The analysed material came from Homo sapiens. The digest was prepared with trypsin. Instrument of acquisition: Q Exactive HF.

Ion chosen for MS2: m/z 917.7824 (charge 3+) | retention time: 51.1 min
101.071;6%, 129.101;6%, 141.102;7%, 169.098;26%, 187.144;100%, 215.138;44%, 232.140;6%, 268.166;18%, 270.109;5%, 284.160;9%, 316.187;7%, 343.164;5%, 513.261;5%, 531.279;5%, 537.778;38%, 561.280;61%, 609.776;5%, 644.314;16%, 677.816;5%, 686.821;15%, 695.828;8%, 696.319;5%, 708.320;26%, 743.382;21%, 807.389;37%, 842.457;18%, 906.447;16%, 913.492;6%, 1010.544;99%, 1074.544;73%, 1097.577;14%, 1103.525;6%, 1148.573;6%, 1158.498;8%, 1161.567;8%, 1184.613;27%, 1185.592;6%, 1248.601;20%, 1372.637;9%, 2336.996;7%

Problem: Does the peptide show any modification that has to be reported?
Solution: Yes, the peptide has oxidation on M20.

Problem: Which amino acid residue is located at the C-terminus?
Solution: The residue is arginine (R).

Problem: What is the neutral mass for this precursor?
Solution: Computed: 2750.325 Da. Method: (m/z − 1.00728) × 3.

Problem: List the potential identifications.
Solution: TITSQWKEEDATLSSPAVVM[+15.9949]PTMGR (99%)

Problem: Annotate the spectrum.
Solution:
immonium Q 101.071
internal-PA-CO 141.102
internal-PA 169.098
a2 187.144
b2 215.138
y2 232.140
internal-PAV 268.166
b3 316.187
internal-SSPA 343.164
b5-H2O 513.261
b5 531.279
y10++ 537.778
y5 561.280
b10++ 609.776
y6-CH4SO 644.314
b12-H2O++ 686.821
b12++ 695.828
y6 708.320
y7-CH4SO 743.382
y7 807.389
y8-CH4SO 842.457
y8 906.447
y9-CH4SO 913.492
y10-CH4SO 1010.544
y10 1074.544
y11-CH4SO 1097.577
b9 1103.525
y11 1161.567
y12-CH4SO 1184.613
y12 1248.601
b12-H2O 1372.637

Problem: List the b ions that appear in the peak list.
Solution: b2, b3, b5, b9, b10 and b12.